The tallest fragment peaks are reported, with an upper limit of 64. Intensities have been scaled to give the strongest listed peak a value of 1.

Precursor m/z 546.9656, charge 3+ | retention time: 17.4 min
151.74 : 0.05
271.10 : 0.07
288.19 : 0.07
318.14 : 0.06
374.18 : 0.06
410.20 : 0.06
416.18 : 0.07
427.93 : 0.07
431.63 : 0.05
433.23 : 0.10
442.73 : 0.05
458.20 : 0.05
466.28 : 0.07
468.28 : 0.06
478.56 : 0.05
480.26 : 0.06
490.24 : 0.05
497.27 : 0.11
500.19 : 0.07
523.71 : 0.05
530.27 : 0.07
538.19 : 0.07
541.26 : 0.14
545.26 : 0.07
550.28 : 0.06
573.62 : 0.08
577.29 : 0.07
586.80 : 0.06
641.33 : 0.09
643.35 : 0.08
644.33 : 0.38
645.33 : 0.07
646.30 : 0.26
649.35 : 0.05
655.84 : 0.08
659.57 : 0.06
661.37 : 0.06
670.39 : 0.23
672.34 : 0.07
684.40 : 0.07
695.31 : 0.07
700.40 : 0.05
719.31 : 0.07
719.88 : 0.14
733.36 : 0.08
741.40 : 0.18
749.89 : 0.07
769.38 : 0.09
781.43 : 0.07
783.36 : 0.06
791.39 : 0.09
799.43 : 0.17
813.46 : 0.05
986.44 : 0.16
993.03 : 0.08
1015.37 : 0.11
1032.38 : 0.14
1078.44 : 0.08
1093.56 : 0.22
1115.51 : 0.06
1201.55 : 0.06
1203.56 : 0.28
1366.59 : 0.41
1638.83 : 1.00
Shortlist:
1. SLKEGEPVEFTFKK [fairly confident]
Elemental formula: C76H119N17O23 | Monoisotopic mass: 1637.8665 Da | Precursor mass error: +5.2 ppm | Protein match: Protein lin-28 homolog B (LIN28B, Q6ZN17) | Measured neutral mass: 1637.875 Da | Residues whose order the peaks leave open: S1-L2, E4-E6, P7-V8, F10-K14
Peak identities: 670.39 y5, 799.43 y6, 655.84 y11^2, 719.88 y12^2, 480.26 y12^3, 644.33 b6, 781.43 y6-18, 497.27 b5-18

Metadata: The study covers Caenorhabditis elegans and Homo sapiens. The sample: strain: Flp-In T-REx 293 (HEK293-derived). Protease used: trypsin. Run on timsTOF Pro.